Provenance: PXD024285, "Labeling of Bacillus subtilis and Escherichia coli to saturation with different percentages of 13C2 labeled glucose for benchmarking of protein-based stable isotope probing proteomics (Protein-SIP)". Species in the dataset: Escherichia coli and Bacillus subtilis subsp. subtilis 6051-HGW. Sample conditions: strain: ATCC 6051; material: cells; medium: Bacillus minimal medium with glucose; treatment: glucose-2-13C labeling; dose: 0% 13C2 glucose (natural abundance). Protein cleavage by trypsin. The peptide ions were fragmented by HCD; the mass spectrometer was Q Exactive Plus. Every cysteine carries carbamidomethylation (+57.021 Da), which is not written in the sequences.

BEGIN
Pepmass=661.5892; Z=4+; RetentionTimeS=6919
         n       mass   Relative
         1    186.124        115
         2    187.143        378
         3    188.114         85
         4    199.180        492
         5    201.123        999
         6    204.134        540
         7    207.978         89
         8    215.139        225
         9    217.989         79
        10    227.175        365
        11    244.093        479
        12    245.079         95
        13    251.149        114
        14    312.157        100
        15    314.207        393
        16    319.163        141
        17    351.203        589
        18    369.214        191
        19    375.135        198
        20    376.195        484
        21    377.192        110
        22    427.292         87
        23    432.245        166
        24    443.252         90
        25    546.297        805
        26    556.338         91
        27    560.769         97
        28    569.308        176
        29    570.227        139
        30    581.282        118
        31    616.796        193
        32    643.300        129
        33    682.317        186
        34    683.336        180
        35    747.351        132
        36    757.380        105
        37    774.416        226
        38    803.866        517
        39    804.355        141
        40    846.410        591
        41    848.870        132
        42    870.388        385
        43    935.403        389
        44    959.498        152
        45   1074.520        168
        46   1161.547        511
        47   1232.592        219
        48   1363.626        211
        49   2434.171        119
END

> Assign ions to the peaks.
{"204.13": "y2", "319.16": "y3", "432.25": "y4", "569.31": "y5", "683.34": "y6", "846.41": "y7", "959.50": "y8", "1074.52": "y9", "1161.55": "y10", "581.28": "y10 2+", "1232.59": "y11", "616.80": "y11 2+", "1363.63": "y12", "682.32": "y12 2+", "803.87": "y14 2+", "201.12": "b2", "314.21": "b3", "427.29": "b4", "556.34": "b5", "186.12": "y2-H2O", "187.14": "internal IT-CO", "199.18": "internal II-CO", "215.14": "internal IT", "227.18": "internal II", "244.09": "internal NE", "251.15": "internal HI", "369.21": "internal PGIT", "375.14": "internal NEM"}

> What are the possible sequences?
SIIIEPGITLNEMASDIYNHIDGK, 0.99

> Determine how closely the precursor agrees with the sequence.
Calculated m/z: 661.5888; error: +0.6 ppm.